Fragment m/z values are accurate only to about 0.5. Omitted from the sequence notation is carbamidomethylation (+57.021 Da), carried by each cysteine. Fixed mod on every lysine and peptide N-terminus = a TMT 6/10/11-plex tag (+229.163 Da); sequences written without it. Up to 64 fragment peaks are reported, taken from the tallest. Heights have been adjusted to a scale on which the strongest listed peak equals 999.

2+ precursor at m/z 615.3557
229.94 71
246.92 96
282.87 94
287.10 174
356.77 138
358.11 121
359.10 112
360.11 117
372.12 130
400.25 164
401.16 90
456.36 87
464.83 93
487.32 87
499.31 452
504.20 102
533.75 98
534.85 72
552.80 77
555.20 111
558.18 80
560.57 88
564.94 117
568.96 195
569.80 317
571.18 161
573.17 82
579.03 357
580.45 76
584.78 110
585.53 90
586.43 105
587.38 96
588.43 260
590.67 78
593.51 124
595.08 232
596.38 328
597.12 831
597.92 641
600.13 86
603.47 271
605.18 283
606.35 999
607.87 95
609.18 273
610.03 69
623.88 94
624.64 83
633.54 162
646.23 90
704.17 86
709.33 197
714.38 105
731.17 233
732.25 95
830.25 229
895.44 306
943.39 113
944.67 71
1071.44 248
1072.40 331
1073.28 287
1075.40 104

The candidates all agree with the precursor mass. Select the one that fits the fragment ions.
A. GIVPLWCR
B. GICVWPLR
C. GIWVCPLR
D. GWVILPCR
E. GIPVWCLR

GIVPLWCR (A). Match counts for b and y ions: 9 for A, 6 for B, 5 for C, 3 for D and 5 for E.

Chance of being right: 99%
Peak labels: 287.10 [b1], 372.12 [a2], 400.25 [b2], 499.31 [b3], 504.20 [y3-17], 596.38 [b4], 606.35 [p-18^2], 709.33 [b5], 731.17 [y5], 732.25 [y5 13C], 830.25 [y6], 895.44 [b6], 943.39 [y7]